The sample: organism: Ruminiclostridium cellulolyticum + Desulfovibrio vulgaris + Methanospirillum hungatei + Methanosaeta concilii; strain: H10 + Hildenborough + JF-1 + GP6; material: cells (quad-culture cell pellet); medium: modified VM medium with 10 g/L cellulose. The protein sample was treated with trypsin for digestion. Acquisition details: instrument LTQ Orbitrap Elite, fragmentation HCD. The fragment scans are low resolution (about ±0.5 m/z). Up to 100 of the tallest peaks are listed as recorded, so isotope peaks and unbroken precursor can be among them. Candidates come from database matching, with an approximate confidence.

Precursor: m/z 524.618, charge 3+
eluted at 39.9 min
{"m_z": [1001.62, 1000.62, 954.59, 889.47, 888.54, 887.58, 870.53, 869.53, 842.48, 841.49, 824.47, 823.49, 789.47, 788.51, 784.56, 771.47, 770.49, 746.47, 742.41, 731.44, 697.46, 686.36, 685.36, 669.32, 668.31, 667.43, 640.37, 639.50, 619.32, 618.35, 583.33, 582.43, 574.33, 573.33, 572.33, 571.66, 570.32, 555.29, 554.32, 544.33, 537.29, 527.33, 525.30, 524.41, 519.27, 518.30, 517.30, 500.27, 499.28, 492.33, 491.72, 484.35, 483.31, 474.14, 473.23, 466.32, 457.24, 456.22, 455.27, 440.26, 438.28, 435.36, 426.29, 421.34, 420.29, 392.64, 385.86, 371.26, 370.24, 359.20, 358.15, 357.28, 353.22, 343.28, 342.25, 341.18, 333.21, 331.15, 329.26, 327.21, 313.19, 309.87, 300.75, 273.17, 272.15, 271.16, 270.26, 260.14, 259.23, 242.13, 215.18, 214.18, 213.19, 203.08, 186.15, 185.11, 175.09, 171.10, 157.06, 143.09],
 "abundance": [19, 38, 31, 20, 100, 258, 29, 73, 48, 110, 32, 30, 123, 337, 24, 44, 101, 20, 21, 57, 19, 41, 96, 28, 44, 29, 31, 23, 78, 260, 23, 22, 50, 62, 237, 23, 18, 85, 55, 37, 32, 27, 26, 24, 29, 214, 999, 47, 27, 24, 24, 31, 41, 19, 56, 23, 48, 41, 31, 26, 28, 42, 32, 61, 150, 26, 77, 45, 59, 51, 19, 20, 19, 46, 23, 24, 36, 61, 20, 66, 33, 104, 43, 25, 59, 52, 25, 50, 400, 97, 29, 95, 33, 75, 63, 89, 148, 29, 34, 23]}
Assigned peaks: y3 333.21, y4 420.29, y5 517.30, y5^2 259.23, y6 618.35, y6^2 309.87, y7 731.44, y8 788.51, y9 887.58, y10 1000.62, b2 203.08, b4 359.20, b5 473.23, b6 572.33, b7 685.36, b9 841.49, b10 954.59, y5-H2O 499.28, y8-H2O 770.49, b2-H2O 185.11, b3-H2O 242.13, b4-H2O 341.18, b5-H2O 455.27, b5-NH3 456.22, b6-H2O 554.32, b6-NH3 555.29, y1 or a2 175.09, b5 M+1 474.14, y5 M+1 518.30, b6 M+1 573.33, y6 M+1 619.32, b7 M+1 686.36, y8 M+1 789.47, b9 M+1 842.48, y9 M+1 888.54, y10 M+1 1001.62
Top candidate: DSGVNVIVGLTPSSAR
Estimated confidence: 99%
Chemical formula: C66H114N20O24
Protein: Ketol-acid reductoisomerase (NADP(+)) (ilvC, B8I1T8)
Position in protein: 38-53